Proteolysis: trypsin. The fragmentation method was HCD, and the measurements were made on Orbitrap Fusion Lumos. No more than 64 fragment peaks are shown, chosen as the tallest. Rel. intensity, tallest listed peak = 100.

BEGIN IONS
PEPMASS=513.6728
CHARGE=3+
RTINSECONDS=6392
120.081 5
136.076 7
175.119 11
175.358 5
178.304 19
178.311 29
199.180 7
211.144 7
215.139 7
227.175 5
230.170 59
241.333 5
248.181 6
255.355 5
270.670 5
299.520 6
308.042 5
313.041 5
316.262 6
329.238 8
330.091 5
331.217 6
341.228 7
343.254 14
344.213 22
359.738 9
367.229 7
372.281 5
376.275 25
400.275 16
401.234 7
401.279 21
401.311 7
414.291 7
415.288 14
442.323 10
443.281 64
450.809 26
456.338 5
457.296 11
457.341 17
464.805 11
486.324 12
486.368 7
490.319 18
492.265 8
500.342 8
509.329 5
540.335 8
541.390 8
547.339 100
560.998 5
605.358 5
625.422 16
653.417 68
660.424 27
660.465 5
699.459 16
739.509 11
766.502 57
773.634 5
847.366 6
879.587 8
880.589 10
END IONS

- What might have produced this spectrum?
    (+229.16)-NVPILILGNK(+229.16) (0.99)

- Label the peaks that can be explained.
  internal IL-CO (199.180), internal PI (211.144), internal IL (227.175), tag ion (230.170), b1 (344.213), y1 (376.275), a2 (415.288), b2 (443.281), y2 (490.319), y7(2+) (500.342), b3 (540.335), y3 (547.339), a4 (625.422), b4 (653.417), y4 (660.424), b5 (766.502), b6 (879.587)

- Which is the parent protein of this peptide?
  Small COPII coat GTPase SAR1A (Sar1a, P36536), residues 126 to 135 (shared; other genes: 1).

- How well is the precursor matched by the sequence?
  Calculated m/z 513.6727 implies an error of +0.3 ppm.

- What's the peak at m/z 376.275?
  The annotation at m/z 376.275 is y1, which stands for the last residue (K), charge 1+.